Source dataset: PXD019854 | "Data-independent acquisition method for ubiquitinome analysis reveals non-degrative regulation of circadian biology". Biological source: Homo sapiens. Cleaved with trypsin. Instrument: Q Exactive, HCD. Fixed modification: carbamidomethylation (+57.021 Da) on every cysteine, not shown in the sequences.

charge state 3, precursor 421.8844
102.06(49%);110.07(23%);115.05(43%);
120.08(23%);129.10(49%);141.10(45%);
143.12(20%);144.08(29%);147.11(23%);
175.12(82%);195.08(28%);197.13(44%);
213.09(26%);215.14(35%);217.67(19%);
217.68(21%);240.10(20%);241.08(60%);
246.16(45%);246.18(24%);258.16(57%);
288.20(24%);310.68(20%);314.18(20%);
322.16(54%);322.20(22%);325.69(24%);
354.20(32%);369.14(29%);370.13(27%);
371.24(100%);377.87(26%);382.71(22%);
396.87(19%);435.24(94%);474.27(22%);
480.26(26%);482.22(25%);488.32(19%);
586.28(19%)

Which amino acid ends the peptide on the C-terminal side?
Arginine, written R.

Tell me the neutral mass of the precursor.
Computed: 1262.631 Da. Method: (m/z − 1.00728) × 3.

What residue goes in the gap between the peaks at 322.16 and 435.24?
The two peaks differ by 113.08; this matches leucine or isoleucine (L/I), residue mass 113.08.

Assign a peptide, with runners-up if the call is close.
{"QEEISK[GG]LM[Oxidation]R": "99%"}

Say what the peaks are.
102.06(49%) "E immonium";110.07(23%) "?";115.05(43%) "?";
120.08(23%) "?";129.10(49%) "?";141.10(45%) "?";
143.12(20%) "?";144.08(29%) "?";147.11(23%) "?";
175.12(82%) "y1";195.08(28%) "?";197.13(44%) "?";
213.09(26%) "?";215.14(35%) "?";217.67(19%) "?";
217.68(21%) "?";240.10(20%) "b2-H2O";241.08(60%) "b2-NH3";
246.16(45%) "?";246.18(24%) "?";258.16(57%) "y2-CH4SO";
288.20(24%) "?";310.68(20%) "?";314.18(20%) "?";
322.16(54%) "y2";322.20(22%) "?";325.69(24%) "?";
354.20(32%) "?";369.14(29%) "b3-H2O";370.13(27%) "b3-NH3";
371.24(100%) "y3-CH4SO";377.87(26%) "?";382.71(22%) "y5²⁺";
396.87(19%) "?";435.24(94%) "y3";474.27(22%) "?";
480.26(26%) "?";482.22(25%) "b4-H2O";488.32(19%) "?";
586.28(19%) "?"

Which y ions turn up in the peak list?
y1, y2, y3 and y5.

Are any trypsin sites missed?
Count: 0.